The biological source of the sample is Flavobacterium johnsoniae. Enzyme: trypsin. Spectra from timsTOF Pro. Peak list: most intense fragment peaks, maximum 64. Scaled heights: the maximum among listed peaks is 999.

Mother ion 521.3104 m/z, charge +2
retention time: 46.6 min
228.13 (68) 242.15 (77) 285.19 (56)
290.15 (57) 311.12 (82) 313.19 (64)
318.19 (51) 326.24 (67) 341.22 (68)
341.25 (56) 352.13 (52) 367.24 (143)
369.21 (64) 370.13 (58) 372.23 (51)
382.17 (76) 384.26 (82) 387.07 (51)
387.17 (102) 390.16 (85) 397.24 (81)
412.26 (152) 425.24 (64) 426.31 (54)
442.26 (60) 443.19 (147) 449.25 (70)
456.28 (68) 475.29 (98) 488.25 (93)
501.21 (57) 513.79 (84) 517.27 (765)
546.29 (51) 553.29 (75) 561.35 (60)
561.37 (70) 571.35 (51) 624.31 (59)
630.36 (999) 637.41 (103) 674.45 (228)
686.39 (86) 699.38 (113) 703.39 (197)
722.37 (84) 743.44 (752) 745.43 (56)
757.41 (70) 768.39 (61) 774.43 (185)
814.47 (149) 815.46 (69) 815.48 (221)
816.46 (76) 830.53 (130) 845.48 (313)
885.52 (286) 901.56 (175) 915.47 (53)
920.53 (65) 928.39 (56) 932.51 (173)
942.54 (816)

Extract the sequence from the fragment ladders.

Neutral precursor mass: 1040.606 Da, from m/z 521.3104 at charge 2+.

Series: y; read from: C-terminus; start: water plus a proton (19.018):
y2 290.15: +271.13 = a gap (could be D + R, in either order)
y4 517.27: +227.12 = a gap (could be A + R, or L/I + N, or Q + V, in either order)
y5 630.36: +113.09 = L/I
y6 743.44: +113.08 = L/I
y7 814.47: +71.03 = A
y8 885.52: +71.05 = A
y9 942.54: +57.02 = G
What remains between the final y ion and the whole peptide (MH+)? 99.07 = V

b series read N-terminus first; origin at a proton (1.007):
b? 228.13: +227.12 = a gap (could be A + R, or L/I + N, or Q + V, in either order)
b? 412.26: +184.13 = a gap (could be A + L/I, in either order)

Putting the steps together: VGAALL<227.12><271.13>. This is not a full sequence. L stands for leucine or isoleucine, which have the same mass.

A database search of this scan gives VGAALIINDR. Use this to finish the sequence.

Gap 227.12 -> IN (227.127)
Gap 271.13 -> DR (271.128)
The whole peptide comes to 1040.598 Da, against 1040.606 measured.

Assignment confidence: 99%
Ion assignments:
228.13	b3
290.15	y2
313.19	int. GAAL
341.22	int. IIN
372.23	y6²⁺
384.26	a5
387.17	y3-NH3
412.26	b5
517.27	y4
630.36	y5
743.44	y6
814.47	y7
885.52	y8
942.54	y9